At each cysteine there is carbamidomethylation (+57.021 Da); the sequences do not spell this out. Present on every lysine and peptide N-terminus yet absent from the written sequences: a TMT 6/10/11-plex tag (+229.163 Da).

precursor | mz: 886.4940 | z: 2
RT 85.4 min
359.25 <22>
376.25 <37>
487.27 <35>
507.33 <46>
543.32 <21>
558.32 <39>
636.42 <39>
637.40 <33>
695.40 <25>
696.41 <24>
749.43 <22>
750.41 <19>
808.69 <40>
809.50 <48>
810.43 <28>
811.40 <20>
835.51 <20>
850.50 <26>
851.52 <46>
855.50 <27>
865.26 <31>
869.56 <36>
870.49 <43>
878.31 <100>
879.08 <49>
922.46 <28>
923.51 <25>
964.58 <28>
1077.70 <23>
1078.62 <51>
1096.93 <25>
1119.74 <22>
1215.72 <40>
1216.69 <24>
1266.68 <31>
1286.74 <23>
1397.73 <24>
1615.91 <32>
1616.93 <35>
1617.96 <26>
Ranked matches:
- EQAHNLTIEMK - almost certain
Calculated monoisotopic mass: 1770.9704 Da; Precursor mass error: +1.7 ppm; Cleavages seen: 10 of 10; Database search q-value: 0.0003; Protein match: Uveal autoantigen with coiled-coil domains and ankyrin repeats (UACA, Q9BZF9); Position in protein: 731-741
Ions assigned: 376.25 is y1, 507.33 is y2, 636.42 is y3, 749.43 is y4, 850.50 is y5, 1077.70 is y7, 359.25 is b1, 487.27 is b2, 558.32 is b3, 695.40 is b4, 809.50 is b5, 922.46 is b6, 1119.74 is b8-17, 878.31 is precursor-17^2, 810.43 is b5 M+1

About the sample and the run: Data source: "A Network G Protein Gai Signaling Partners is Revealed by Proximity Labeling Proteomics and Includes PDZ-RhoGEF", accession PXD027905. The material is from Homo sapiens. The digesting enzyme was trypsin. For these measurements the instrument was Orbitrap Fusion and fragmentation was done by CID. Fragment tolerance: 0.5 m/z.